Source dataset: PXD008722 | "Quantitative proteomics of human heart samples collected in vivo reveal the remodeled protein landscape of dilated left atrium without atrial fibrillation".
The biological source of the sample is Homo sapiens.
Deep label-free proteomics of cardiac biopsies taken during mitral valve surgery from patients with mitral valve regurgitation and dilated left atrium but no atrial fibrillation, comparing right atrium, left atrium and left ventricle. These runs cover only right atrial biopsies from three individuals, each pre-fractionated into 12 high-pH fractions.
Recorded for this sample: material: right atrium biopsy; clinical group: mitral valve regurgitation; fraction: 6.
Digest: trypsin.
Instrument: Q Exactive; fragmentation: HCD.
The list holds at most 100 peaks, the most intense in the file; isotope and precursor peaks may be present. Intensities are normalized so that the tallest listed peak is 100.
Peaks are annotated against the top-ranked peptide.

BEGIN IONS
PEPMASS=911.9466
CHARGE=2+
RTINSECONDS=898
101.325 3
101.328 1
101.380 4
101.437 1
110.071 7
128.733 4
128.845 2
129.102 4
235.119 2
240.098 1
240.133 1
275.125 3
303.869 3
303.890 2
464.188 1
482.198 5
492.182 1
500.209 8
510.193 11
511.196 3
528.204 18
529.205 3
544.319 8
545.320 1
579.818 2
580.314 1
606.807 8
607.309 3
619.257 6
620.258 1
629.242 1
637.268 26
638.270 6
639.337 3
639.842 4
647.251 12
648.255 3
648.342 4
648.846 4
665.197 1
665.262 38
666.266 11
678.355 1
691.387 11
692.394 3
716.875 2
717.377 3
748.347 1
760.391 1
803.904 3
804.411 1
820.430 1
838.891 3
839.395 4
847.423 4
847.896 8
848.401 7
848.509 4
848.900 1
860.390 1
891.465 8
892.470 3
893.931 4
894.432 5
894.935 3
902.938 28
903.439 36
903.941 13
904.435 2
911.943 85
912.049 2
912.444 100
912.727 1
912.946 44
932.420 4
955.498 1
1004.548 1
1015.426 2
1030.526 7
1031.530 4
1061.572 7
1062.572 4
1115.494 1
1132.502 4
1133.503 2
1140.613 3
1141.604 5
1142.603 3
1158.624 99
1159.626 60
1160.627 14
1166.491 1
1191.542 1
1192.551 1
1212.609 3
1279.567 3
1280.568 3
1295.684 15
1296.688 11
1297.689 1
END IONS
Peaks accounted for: imm(H) = 110.071, y1-H2O = 129.102, internal HP = 235.119, internal HH = 275.125, a5 = 500.209, b5-H2O = 510.193, b5-H2O 13C = 511.196, b5 = 528.204, b5 13C = 529.205, y5 = 544.319, y5 13C = 545.320, y11++ = 579.818, y11++ 13C = 580.314, a6 = 637.268, a6 13C = 638.270, y12-H2O++ = 639.337, y12-H2O++ 13C = 639.842, b6-H2O = 647.251, b6-H2O 13C = 648.255, y12++ = 648.342, y12++ 13C = 648.846, b6 = 665.262, b6 13C = 666.266, y6 = 691.387, y6 13C = 692.394, y13++ = 716.875, y13++ 13C = 717.377, y14++ = 760.391, y15++ = 803.904, y15++ 13C = 804.411, y7 = 820.430, b16++ = 838.891, b16++ 13C = 839.395, y16++ = 847.423, y8 = 891.465, y8 13C = 892.470, precursor-H2O++ = 902.938, precursor-NH3++ = 903.439, precursor-NH3++ 13C = 903.941, precursor-NH3++ 13C2 = 904.435, precursor++ = 911.943, precursor++ 13C = 912.444, precursor++ 13C2 = 912.946, b9 = 932.420, y9 = 1004.548, y10 = 1061.572, y10 13C = 1062.572, b11 = 1132.502, b11 13C = 1133.503, y11-H2O = 1140.613, y11-NH3 = 1141.604, y11-NH3 13C = 1142.603, y11 = 1158.624, y11 13C = 1159.626, y11 13C2 = 1160.627, b12 = 1279.567, b12 13C = 1280.568, y12 = 1295.684, y12 13C = 1296.688, y12 13C2 = 1297.689
Interpretation: ESSSHHPGIAEFPSRGK
Confidence in the match: 99%
Close rivals: none found
Calculated monoisotopic mass: 1821.8758 Da | Cleavages seen: 13 of 16 | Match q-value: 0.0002 | From protein: Fibrinogen alpha chain (FGA, P02671) | Residues: 559-575 | Organism: Homo sapiens | Observed mass: 1821.879 Da